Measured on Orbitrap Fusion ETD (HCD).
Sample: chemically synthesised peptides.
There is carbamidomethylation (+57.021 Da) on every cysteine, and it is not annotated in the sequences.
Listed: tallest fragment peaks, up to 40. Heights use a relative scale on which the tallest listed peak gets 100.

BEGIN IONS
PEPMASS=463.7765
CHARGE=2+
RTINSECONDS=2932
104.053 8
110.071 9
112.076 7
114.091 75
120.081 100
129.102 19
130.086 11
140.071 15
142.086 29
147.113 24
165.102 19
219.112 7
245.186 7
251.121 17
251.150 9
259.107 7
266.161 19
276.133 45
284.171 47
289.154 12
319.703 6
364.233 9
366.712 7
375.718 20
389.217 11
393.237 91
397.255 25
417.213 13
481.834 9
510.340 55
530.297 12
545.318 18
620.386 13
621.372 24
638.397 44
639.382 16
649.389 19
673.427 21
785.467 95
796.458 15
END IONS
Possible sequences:
#1 [Acetyl]-VFQLLHK, low, 45%
#2 [Acetyl]-VFQLIHK, low, 45%
Mass alone cannot separate the I and L versions.
Fragment assignments, assuming the first: 147.113 is y1 | 284.171 is y2 | 397.255 is y3 | 510.340 is y4 | 638.397 is y5 | 319.703 is y5 2+ | 785.467 is y6 | 393.237 is y6 2+ | 142.086 is b1 | 289.154 is b2 | 417.213 is b3 | 530.297 is b4 | 129.102 is y1-H2O | 130.086 is y1-NH3 | 266.161 is y2-H2O | 621.372 is y5-NH3 | 114.091 is a1 | 389.217 is a3 | 251.150 is int. LH | 276.133 is int. FQ | 364.233 is int. LLH | 110.071 is immonium H | 120.081 is immonium F